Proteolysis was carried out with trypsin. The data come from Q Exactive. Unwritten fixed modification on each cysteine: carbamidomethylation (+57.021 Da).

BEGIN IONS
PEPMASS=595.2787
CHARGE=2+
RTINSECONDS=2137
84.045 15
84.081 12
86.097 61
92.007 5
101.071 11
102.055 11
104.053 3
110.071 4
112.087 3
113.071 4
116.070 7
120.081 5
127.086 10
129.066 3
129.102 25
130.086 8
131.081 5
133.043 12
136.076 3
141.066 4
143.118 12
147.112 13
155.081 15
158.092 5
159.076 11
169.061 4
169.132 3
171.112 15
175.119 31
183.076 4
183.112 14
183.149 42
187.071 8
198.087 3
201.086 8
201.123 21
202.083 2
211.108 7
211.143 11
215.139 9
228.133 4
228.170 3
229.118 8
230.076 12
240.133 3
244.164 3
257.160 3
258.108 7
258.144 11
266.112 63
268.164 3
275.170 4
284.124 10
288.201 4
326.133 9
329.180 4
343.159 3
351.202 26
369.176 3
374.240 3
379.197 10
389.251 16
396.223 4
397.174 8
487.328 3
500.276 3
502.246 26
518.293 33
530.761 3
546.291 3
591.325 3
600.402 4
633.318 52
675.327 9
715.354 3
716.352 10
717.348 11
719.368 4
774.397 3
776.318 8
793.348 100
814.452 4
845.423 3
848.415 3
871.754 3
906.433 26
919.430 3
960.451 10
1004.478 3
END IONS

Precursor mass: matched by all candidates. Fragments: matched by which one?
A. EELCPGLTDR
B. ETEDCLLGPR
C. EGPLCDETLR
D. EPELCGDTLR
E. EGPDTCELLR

Answer: C
How many b and y ions match? 2 for A, 2 for B, 12 for C, 4 for D and 7 for E.

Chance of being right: 99%
Fragment matches: y1+ = 175.119, y2+ = 288.201, y3+ = 389.251, y4+ = 518.293, y5+ = 633.318, y6+ = 793.348, y6++ = 397.174, y7+ = 906.433, y8++ = 502.246, y9++ = 530.761, b2+ = 187.071, b3+ = 284.124, y1-NH3+ = 158.092, y4-H2O+ = 500.276, y6-NH3+ = 776.318, b2-H2O+ = 169.061, b3-H2O+ = 266.112, b4-H2O+ = 379.197, a1+ = 102.055, a2+ = 159.076, internal GP-CO = 127.086, internal GP = 155.081, internal PL-CO = 183.149, internal PL = 211.143, internal TL = 215.139, internal GPL = 268.164, Imm-E-H2O = 84.045, Imm-L/I = 86.097, Imm-R-NH3 = 112.087, Imm-C(cam) = 133.043